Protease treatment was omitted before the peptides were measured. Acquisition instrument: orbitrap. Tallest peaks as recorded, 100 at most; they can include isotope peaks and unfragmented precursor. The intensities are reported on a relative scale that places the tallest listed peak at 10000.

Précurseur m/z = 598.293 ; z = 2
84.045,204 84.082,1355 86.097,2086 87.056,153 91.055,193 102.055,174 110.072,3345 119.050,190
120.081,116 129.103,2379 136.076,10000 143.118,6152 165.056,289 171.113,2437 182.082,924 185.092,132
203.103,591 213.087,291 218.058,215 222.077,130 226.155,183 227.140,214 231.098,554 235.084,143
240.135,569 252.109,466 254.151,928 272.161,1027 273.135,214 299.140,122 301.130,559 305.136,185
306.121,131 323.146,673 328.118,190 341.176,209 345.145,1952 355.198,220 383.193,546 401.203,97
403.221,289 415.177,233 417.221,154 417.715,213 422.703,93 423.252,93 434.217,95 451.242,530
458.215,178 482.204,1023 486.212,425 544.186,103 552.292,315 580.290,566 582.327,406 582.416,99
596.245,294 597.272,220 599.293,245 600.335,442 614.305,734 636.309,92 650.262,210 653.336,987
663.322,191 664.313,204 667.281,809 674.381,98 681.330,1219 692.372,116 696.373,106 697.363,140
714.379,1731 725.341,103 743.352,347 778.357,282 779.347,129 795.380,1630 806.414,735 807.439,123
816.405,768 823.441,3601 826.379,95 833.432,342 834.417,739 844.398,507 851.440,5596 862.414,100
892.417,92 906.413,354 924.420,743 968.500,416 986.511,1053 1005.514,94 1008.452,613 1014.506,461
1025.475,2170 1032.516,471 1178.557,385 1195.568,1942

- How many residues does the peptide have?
  10 residues in total.

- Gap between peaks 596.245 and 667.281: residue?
  The gap amounts to 71.036; the matching residue is alanine (A) at residue mass 71.037.

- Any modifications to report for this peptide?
  Nope.

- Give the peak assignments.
  182.082 -> y1 +Y, 345.145 -> y2 +Y, 482.204 -> y3 +H, 596.245 -> y4 +N, 667.281 -> y5 +A, 795.380 -> y6 +K, 924.420 -> y7 +E, 1025.475 -> y8 +T, 171.113 -> b2 +GL, 272.161 -> b3 +T, 401.203 -> b4 +E, 600.335 -> b6 +KA, 714.379 -> b7 +N, 851.440 -> b8 +H, 1014.506 -> b9 +Y, 650.262 -> y5-NH3, 778.357 -> y6-NH3, 906.413 -> y7-H2O, 1008.452 -> y8-NH3, 254.151 -> b3-H2O, 383.193 -> b4-H2O, 582.327 -> b6-H2O, 696.373 -> b7-H2O, 833.432 -> b8-H2O, 834.417 -> b8-NH3, 417.221 -> b8-H2O++, 417.715 -> b8-NH3++, 143.118 -> a2, 823.441 -> a8, 986.511 -> a9, 203.103 -> TE-CO internal, 213.087 -> TE-H2O internal, 231.098 -> TE internal, 252.109 -> NH internal, 273.135 -> HY-CO internal, 301.130 -> HY internal, 323.146 -> ANH internal, 415.177 -> NHY internal, 451.242 -> KANH internal, 486.212 -> ANHY internal, 84.045 -> Imm-E-H2O, 84.082 -> Imm-K-NH3, 86.097 -> Imm-L/I, 87.056 -> Imm-N, 102.055 -> Imm-E, 110.072 -> Imm-H, 136.076 -> Imm-Y

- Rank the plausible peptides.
  GLTEKANHYY
Posterior probability: 99%

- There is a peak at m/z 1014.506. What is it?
  The signal at m/z 1014.506 corresponds to b9, namely the first 9 residues (GLTEKANHY), charge 1+.